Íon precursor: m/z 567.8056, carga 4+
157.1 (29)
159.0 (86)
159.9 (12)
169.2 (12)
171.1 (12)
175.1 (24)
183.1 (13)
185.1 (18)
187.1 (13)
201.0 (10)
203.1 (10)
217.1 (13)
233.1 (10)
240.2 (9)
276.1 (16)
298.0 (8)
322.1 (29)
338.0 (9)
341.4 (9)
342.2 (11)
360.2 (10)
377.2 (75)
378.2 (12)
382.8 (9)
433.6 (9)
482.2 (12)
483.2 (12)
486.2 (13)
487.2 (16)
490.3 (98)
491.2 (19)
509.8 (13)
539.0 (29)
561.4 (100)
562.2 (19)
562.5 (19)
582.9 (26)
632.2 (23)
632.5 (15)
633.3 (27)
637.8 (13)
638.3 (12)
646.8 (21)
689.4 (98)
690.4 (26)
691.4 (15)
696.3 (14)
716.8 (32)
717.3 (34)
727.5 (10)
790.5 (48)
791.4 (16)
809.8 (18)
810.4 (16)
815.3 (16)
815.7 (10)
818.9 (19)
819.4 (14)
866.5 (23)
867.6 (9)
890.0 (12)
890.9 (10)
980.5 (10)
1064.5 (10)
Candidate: VTHKETLGPISEWTGAAITTR
Confidence: high, 99%
Other possibilities: n/a
Modified residues: none | Error: +1.0 ppm | Explained intensity: 57%
Peak annotations:
- y5+, 561.4
- y4+, 490.3
- y7+, 689.4
- immonium W, 159.0
- y3+, 377.2
- y8+ or b14++, 790.5
- y1-H2O+, 157.1
- b10++, 539.0
- y7+ 13C, 690.4
- y1+, 175.1
- y6+, 632.2
- b8+, 866.5
- b12++, 646.8
- b15++, 818.9
- y4+ 13C, 491.2
- y2+, 276.1
- b6+, 696.3
- b2-H2O+, 183.1
- y3+ 13C, 378.2
- b17++, 890.0
- b2+, 201.0
- b3+, 338.0
- b8+ 13C, 867.6

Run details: The sample is from Arabidopsis thaliana. The sample: material: seedlings (2-week-old); extract: anti-GFP immunoprecipitate. Digestion of the proteins employed trypsin. What were the spectra measured on? Orbitrap Fusion. Expect fragment mass errors of up to 0.5 m/z.